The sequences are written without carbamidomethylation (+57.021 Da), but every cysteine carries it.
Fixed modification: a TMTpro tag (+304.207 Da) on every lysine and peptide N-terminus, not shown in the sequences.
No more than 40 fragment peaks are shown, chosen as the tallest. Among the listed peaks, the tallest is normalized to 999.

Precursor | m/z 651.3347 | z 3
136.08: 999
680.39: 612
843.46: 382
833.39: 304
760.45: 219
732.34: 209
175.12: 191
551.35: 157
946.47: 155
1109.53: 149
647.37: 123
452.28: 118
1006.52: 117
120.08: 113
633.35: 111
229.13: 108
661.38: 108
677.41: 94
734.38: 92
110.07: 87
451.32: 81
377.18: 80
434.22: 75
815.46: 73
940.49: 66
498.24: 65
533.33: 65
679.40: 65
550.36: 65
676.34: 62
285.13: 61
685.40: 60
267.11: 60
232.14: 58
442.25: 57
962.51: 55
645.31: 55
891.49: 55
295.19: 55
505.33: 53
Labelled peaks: 175.12 (y1) | 232.14 (y2) | 498.24 (y4) | 645.31 (y5) | 732.34 (y6) | 833.39 (y7) | 946.47 (y8) | 1109.53 (y9) | 452.28 (b1) | 551.35 (b2) | 680.39 (b3) | 843.46 (b4) | 1006.52 (b5) | 815.46 (a4) | 267.11 (int HE) | 285.13 (int FH) | 110.07 (imm(H)) | 120.08 (imm(F)) | 136.08 (imm(Y))
Sequences that fit:
#1 FVEYYLTSFHEGR, probability 99%
Mods: only the fixed ones | Chemical formula: C86[13C]7H131N19[15N]2O25 | Calculated mass: 1950.9801 Da | Error: +1.1 ppm | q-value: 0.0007 | Protein match: Oxysterol-binding protein-related protein 11 (OSBPL11, Q9BXB4) | Location: 428-440 | Observed mass: 1950.982 Da | Residues whose order the peaks leave open: H10-E11
Probably mixed in: NEVLMVNIGSLSTGGR/3 at m/z 651.03, with 647.37 (b3) | 734.38 (y8) | 760.45 (b4) | 891.49 (b5)

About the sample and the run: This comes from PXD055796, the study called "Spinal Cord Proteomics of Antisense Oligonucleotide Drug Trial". Organism of origin: Homo sapiens. Proteins were digested with trypsin. Note that the data were acquired on Orbitrap Astral with HCD fragmentation.